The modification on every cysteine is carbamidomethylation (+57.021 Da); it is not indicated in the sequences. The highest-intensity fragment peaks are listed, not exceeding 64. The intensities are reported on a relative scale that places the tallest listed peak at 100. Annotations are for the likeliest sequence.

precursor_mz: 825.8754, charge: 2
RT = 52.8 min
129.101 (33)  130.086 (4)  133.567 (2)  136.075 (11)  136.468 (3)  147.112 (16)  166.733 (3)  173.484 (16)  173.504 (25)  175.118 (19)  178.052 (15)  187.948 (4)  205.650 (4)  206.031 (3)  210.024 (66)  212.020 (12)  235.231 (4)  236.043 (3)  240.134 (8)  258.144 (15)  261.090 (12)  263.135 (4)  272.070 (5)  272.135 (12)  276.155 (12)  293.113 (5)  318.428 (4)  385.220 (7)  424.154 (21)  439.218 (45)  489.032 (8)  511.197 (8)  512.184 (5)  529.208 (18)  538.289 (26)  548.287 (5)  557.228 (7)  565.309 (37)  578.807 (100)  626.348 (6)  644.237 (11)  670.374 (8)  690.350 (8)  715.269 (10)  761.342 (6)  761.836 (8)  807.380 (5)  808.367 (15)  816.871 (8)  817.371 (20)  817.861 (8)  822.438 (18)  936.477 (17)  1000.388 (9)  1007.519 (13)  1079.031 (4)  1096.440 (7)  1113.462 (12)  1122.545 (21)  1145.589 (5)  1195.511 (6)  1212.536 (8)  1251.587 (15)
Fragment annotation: 147.11 is y1 +K; 276.16 is y2 +E; 439.22 is y3 +Y; 538.29 is y4 +V; 822.44 is y7 +GNI; 936.48 is y8 +N; 1007.52 is y9 +A; 1122.55 is y10 +D; 1251.59 is y11 +E; 690.35 is y12++ +K; 272.07 is b2 +CQ(-17.03); 529.21 is b4 +KE; 644.24 is b5 +D; 715.27 is b6 +A; 1000.39 is b9 +NGN; 1113.46 is b10 +I; 557.23 is b10++; 1212.54 is b11 +V; 129.10 is y1-H2O; 130.09 is y1-NH3; 258.14 is y2-H2O; 511.20 is b4-H2O; 512.18 is b4-NH3; 1096.44 is b10-NH3; 1195.51 is b11-NH3; 816.87 is prec-H2O++; 817.37 is prec-NH3++; 240.13 is int Q(-17.03)K; 293.11 is int YE; 136.08 is Y immonium
Best candidate: CQ(-17.03)KEDANGNIVYEK, 90%
Modifications: ammonia loss on Q2
Formula: C69H107N19O26S
Monoisotopic mass: 1649.7355 Da
Intensity explained: 47%
Species: Mus musculus
Order not shown by the fragments: C1-Q2, G8-N9

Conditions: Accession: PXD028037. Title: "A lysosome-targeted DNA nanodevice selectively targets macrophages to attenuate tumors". This sample is of Mus musculus origin. The enzyme used for digestion was trypsin. Recorded with HCD fragmentation (instrument: Orbitrap Fusion Lumos).